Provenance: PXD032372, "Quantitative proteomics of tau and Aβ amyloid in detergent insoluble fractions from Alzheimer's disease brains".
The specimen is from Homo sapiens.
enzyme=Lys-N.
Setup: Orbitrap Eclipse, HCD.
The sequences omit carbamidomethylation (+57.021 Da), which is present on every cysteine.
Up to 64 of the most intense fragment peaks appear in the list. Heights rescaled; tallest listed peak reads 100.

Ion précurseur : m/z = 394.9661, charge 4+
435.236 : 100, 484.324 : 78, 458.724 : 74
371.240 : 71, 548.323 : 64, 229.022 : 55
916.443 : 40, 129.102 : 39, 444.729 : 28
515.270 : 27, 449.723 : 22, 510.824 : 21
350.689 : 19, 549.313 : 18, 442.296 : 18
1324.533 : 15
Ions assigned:
435.236: y3
548.323: y4
350.689: b6²⁺
916.443: b8
458.724: b8²⁺
515.270: b9²⁺
371.240: y3-CH4SO
484.324: y4-CH4SO
449.723: b8-H2O²⁺
Top candidate: KNRETASELLM(ox)RL (prob. 90%)
PTMs: oxidation on M11
Elemental formula: C65H117N21O22S
Monoisotopic mass: 1575.8403 Da
Precursor error: -3.2 ppm
Intensity explained: 72%
Backbone bonds with an ion: 4 of 12
Neutral mass: 1575.835 Da
Residues whose order the peaks leave open: K1-A6, S7-E8, M11-L13